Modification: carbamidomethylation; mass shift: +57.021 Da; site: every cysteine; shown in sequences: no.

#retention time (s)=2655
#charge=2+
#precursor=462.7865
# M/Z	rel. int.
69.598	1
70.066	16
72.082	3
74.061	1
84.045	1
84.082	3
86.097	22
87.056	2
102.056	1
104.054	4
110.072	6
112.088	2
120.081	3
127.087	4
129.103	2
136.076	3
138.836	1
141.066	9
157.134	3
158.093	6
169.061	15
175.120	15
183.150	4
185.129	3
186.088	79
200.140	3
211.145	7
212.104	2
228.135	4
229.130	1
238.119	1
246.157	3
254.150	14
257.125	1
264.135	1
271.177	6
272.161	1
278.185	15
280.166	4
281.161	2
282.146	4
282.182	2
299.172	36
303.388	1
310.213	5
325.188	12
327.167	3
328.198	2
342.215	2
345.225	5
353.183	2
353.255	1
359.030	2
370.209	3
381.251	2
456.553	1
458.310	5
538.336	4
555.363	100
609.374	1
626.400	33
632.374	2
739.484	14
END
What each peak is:
immonium P 70.07
immonium V 72.08
immonium L/I 86.10
immonium N 87.06
immonium R-NH3 112.09
LA-CO internal 157.13
a2 158.09
b2-NH3 169.06
y1 175.12
PL-CO internal 183.15
LA internal 185.13
b2 186.09
NL-CO internal 200.14
PL internal 211.15
NL internal 228.14
y2-NH3 229.13
y2 246.16
a3 271.18
y5(2+) 278.19
b3-H2O 281.16
b3-NH3 282.15
LAP internal 282.18
b3 299.17
PLV internal 310.21
y3-NH3 328.20
a4 342.22
y3 345.23
b4-NH3 353.18
b4 370.21
APLV internal 381.25
y4 458.31
y5-NH3 538.34
y5 555.36
y6-NH3 609.37
y6 626.40
y7 739.48
Best match: ANLAPLVAR
Assignment confidence: 99%
Chemical formula: C41H73N13O11 | Monoisotopic mass: 923.5553 Da | Explained intensity: 84% | Bond coverage: 7 of 8 | Protein: Large ribosomal subunit protein uL1 (rpl1, Q6M0L0) | Protein positions: 137-145

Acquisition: The sample derives from Methanococcus maripaludis. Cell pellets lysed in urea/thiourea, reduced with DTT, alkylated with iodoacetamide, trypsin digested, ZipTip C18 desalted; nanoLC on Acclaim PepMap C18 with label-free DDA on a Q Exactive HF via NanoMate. The sample: strain: JJ (DSM 2067); genome: CP026606; material: cells; medium: McSe medium. Cleaved with trypsin. Fragmentation was carried out by HCD.